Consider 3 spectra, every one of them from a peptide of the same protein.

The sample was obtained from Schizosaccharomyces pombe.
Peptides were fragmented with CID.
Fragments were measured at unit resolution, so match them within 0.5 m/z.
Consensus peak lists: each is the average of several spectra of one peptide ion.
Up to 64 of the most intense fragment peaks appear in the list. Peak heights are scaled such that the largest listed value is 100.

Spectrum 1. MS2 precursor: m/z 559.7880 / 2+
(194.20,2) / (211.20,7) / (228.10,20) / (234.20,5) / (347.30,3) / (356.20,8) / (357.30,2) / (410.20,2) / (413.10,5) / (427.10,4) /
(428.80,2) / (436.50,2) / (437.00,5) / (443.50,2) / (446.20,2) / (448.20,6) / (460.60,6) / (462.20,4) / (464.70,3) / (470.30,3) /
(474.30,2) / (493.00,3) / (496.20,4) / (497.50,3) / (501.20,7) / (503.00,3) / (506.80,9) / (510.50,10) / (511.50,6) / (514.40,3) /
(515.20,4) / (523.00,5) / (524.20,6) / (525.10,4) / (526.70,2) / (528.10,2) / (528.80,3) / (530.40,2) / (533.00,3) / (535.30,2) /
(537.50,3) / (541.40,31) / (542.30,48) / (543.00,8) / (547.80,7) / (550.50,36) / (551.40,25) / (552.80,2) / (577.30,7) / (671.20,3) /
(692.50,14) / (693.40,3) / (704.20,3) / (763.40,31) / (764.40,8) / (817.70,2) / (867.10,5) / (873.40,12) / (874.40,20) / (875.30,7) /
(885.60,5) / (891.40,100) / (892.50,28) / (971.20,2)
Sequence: VQQADETISK
Confidence: 0.99
Annotation:
234.20 → y2+
347.30 → y3+
448.20 → y4+
577.30 → y5+
692.50 → y6+
763.40 → y7+
891.40 → y8+
446.20 → y8++
510.50 → y9++
228.10 → b2+
356.20 → b3+
542.30 → b5+
671.20 → b6+
873.40 → y8-H2O+
874.40 → y8-NH3+
211.20 → b2-NH3+
410.20 → b4-NH3+
524.20 → b5-H2O+
550.50 → prec-H2O++
357.30 → b3+ isotope
693.40 → y6+ isotope
764.40 → y7+ isotope
875.30 → y8-NH3+ isotope
892.50 → y8+ isotope

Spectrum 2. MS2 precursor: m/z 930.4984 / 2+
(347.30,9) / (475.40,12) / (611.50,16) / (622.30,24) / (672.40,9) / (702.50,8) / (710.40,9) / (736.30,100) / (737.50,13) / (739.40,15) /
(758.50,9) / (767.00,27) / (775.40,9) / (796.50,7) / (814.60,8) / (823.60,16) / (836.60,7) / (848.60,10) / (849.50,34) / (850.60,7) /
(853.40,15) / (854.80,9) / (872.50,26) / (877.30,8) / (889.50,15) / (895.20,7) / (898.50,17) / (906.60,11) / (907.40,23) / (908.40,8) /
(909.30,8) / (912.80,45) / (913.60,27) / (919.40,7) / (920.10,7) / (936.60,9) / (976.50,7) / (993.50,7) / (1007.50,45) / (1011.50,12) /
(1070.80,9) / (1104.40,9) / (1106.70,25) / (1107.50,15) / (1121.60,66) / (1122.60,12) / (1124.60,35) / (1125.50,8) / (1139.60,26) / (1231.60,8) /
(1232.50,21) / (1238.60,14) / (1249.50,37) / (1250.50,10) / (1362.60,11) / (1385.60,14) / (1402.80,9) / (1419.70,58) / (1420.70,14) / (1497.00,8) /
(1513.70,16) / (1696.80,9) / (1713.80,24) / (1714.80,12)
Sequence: VDIIGLQNASLNM[Oxidation]QSLK
Confidence: 0.99
Annotation:
347.30 → y3+
475.40 → y4+
622.30 → y5+
736.30 → y6+
849.50 → y7+
936.60 → y8+
1007.50 → y9+
1121.60 → y10+
1249.50 → y11+
1362.60 → y12+
1419.70 → y13+
710.40 → y13++
767.00 → y14++
823.60 → y15++
739.40 → b7+
853.40 → b8+
1011.50 → b10+
1124.60 → b11+
1238.60 → b12+
1385.60 → b13+
1513.70 → b14+
1713.80 → b16+
919.40 → y8-NH3+
1231.60 → y11-H2O+
814.60 → y15-H2O++
836.60 → b8-NH3+
907.40 → b9-NH3+
993.50 → b10-H2O+
1696.80 → b16-NH3+
850.60 → y7+ isotope
908.40 → b9-NH3+ isotope
1122.60 → y10+ isotope
1125.50 → b11+ isotope
1250.50 → y11+ isotope
1420.70 → y13+ isotope
1714.80 → b16+ isotope

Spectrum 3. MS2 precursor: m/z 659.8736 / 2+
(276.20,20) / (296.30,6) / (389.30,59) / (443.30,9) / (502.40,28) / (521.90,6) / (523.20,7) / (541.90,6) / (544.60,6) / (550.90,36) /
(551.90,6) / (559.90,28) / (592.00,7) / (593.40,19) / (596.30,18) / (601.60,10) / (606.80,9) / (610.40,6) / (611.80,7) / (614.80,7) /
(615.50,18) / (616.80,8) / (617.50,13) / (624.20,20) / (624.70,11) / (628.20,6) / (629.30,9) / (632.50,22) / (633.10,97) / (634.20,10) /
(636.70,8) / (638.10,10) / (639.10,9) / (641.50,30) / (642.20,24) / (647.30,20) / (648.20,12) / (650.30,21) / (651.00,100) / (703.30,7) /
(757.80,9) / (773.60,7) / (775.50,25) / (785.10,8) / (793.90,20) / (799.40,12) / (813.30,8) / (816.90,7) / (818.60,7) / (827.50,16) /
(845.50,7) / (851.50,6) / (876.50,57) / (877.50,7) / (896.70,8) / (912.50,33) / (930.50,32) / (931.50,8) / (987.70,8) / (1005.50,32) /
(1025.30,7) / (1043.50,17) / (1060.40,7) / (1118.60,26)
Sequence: VTLETC[Carbamidomethyl]LILTR
Confidence: 0.99
Annotation:
276.20 → y2+
389.30 → y3+
502.40 → y4+
615.50 → y5+
775.50 → y6+
876.50 → y7+
1005.50 → y8+
1118.60 → y9+
559.90 → y9++
610.40 → y10++
443.30 → b4+
930.50 → b8+
1043.50 → b9+
550.90 → y9-H2O++
296.30 → b3-H2O+
799.40 → b7-H2O+
912.50 → b8-H2O+
651.00 → prec-H2O++
877.50 → y7+ isotope
931.50 → b8+ isotope

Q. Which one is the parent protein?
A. Intracellular protein transport protein uso1 (uso1, Q09857).

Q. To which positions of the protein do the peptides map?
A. VQQADETISK (17-26), VTLETCLILTR (82-92), VDIIGLQNASLNMQSLK (989-1005).

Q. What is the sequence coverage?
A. That is 38 of 1067 residues, so 4%.